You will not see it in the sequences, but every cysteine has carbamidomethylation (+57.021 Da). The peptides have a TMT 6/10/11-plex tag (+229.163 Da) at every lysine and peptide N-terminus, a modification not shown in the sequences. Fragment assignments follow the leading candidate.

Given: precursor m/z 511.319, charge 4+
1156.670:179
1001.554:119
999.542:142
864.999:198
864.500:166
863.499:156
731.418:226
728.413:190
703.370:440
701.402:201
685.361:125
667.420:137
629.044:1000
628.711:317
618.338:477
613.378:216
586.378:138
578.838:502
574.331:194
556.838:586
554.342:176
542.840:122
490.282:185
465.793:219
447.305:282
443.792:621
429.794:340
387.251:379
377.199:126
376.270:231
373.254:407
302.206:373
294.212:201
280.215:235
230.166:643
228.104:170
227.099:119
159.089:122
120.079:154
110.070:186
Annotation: 230.166 (whole tag); 443.792 (b3^2); 556.838 (b5^2); 578.838 (y8^2); 387.251 (b2^2); 302.206 (y3^2); 447.305 (y2); 376.270 (y1); 465.793 (y6^2); 613.378 (b6^2); 701.402 (y4-17); 294.212 (b1^2); 728.413 (y10^2); 1156.670 (y8); 586.378 (y3-17); 159.089 (immonium W)
Potential peptides: {"KWLPELVDRAK": 0.99}
Molecular formula: C87[13C]12H163N20[15N]3O22; Matched intensity: 46%; From protein: Methylmalonate-semialdehyde/malonate-semialdehyde dehydrogenase [acylating], mitochondrial (Aldh6a1, Q9EQ20); Protein's organism: Mus musculus; Neutral mass: 2041.247 Da

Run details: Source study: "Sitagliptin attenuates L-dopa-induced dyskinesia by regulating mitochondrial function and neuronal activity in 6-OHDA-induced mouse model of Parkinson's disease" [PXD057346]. Source organism: Mus musculus. Experimental condition: run type: fraction series; material: striatum; mixed conditions: vehicle + L-dopa and sitagliptin + L-dopa; fraction: fraction 03. Proteins were digested with trypsin. Acquisition: HCD on Orbitrap Exploris 240.